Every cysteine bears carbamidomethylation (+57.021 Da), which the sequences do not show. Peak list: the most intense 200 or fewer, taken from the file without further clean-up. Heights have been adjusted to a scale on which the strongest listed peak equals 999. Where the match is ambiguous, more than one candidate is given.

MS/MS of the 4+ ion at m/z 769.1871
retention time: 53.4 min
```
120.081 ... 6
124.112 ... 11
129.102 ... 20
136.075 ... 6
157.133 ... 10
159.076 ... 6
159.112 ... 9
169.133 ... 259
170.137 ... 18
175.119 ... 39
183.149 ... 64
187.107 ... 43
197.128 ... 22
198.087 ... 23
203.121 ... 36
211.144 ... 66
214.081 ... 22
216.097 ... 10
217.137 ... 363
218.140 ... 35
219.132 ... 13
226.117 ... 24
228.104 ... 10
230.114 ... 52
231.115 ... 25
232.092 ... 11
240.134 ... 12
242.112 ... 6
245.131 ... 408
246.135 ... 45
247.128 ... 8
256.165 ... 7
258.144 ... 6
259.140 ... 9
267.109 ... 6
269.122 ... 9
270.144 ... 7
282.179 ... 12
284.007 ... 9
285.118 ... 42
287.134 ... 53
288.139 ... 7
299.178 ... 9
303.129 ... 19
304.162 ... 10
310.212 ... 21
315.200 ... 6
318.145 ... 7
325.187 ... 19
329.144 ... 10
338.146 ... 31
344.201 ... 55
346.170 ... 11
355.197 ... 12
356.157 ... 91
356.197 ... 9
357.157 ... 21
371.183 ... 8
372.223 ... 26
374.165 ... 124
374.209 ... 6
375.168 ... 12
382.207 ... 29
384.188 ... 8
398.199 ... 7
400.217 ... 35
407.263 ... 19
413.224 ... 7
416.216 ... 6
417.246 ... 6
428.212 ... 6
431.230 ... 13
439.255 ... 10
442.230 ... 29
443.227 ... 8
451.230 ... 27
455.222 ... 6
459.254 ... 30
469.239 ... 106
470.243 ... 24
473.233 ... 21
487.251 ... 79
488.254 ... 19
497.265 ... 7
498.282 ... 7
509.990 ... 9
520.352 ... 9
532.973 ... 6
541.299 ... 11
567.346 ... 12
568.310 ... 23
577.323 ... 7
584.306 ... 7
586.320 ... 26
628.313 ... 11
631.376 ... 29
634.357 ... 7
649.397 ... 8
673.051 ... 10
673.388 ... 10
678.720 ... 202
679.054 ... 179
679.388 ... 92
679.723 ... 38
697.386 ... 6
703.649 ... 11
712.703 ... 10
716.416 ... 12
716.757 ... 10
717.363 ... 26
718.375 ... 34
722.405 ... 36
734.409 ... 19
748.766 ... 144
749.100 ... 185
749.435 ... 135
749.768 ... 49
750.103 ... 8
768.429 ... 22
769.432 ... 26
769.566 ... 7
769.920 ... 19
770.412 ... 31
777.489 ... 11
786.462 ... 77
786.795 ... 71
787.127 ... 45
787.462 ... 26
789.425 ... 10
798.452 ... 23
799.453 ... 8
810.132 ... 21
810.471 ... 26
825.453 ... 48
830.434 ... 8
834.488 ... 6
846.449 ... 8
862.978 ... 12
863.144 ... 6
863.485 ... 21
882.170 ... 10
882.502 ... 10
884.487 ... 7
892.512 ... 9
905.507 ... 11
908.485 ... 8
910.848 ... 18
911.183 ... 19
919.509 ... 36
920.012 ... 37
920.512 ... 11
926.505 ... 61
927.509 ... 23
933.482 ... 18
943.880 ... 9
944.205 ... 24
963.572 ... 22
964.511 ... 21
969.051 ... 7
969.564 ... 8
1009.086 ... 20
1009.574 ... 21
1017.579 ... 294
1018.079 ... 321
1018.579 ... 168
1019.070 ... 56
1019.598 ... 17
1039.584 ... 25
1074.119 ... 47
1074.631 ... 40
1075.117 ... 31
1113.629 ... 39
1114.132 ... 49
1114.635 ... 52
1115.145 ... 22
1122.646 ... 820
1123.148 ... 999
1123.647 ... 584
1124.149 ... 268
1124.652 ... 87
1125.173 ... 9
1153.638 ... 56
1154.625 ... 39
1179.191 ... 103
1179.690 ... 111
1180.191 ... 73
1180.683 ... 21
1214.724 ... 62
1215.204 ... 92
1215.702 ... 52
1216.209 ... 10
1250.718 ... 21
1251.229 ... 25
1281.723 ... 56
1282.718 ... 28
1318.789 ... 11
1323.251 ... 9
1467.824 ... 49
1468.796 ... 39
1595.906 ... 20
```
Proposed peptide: LMVSGSAALPLPVLEKWKNITGHTLLER
Estimated confidence: confident
Lower-ranked matches: none
PTMs: none; Chemical formula: C140H233N37O38S; Mass error: +1.1 ppm; Explained intensity: 80%; Backbone bonds with an ion: 22 of 27; Protein's organism: Homo sapiens; Observed mass: 3072.719 Da; Residues whose order the peaks leave open: L1-M2, G5-A7, G22-H23, T24-L25
Peak identities:
  1123.148 y19^2+ isotope
  1122.646 y19^2+
  1123.647 y19^2+ 2nd isotope
  245.131 b2
  217.137 a2
  1018.079 y17^2+ isotope
  1017.579 y17^2+
  1124.149 y19^2+ 3rd isotope
  169.133 internal-PV-CO
  678.720 y17^3+
  749.100 y19^3+ isotope
  679.054 y17^3+ isotope
  1018.579 y17^2+ 2nd isotope
  748.766 y19^3+
  749.435 y19^3+ 2nd isotope
  1179.690 y20^2+ isotope
  1179.191 y20^2+
  679.388 y17^3+ 2nd isotope
  786.462 y20^3+
  1180.191 y20^2+ 2nd isotope
  786.795 y20^3+ isotope
  211.144 internal-LP
  183.149 internal-LP-CO
  1214.724 y21^2+
  926.505 y8
  1281.723 y11
  1153.638 y10
  344.201 b3
  287.134 y2-NH3
  230.114 internal-SAA
  1114.635 y19-H2O^2+ 2nd isotope
  1467.824 y12
  1114.132 y19-H2O^2+ isotope
  749.768 y19^3+ 3rd isotope
  825.453 y7
  1074.119 y18^2+
  787.127 y20^3+ 2nd isotope
  246.135 b2 isotope
  187.107 internal-VS
  1113.629 y19-H2O^2+
  175.119 y1
  679.723 y17^3+ 3rd isotope
  920.012 y15^2+ isotope
  203.121 internal-MV-CO
  919.509 y15^2+
  218.140 a2 isotope
  400.217 y3-NH3
  631.376 y5
  1282.718 y11 isotope
  810.471 y21^3+ isotope
  787.462 y20^3+ 3rd isotope
  717.363 b8
  231.115 internal-MV
  1039.584 y9
  927.509 y8 isotope
  798.452 y13^2+
  568.310 y10-H2O^2+
  198.087 internal-GSA-H2O
  214.081 internal-SGS-H2O
  197.128 internal-PV
  1115.145 y19-H2O^2+ 3rd isotope
  1009.574 b19-NH3^2+
  863.485 y14^2+ isotope
  310.212 internal-LPV
  810.132 y21^3+
  1180.683 y20^2+ 3rd isotope
  1595.906 y13
  407.263 internal-PLPV
  734.409 y12^2+
  303.129 internal-SGSA
  911.183 y25^3+ isotope
  910.848 y25^3+
  170.137 internal-PV-CO isotope
  431.230 b4
  282.179 internal-ALP
  567.346 internal-PVLEK
  862.978 y14^2+
  716.416 y18^3+
  375.168 internal-MVSG
  240.134 internal-EK-H2O
  232.092 internal-SGS
  920.512 y15^2+ 2nd isotope
  628.313 b7-H2O
  304.162 y2
  439.255 internal-PVLE
  216.097 internal-GSA
  716.757 y18^3+ isotope
  520.352 internal-PLPVL
  159.112 internal-VS-CO
  943.880 y26^3+
  830.434 b9
  908.485 y8-H2O
  318.145 internal-MVS
  413.224 b4-H2O
  969.051 y16^2+
  288.139 y2-NH3 isotope
  256.165 internal-AAL
  577.323 y10^2+
  417.246 y3
  159.076 internal-SA
  258.144 internal-EK

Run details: Origin (species): Homo sapiens. Enzyme: trypsin. These are HCD spectra.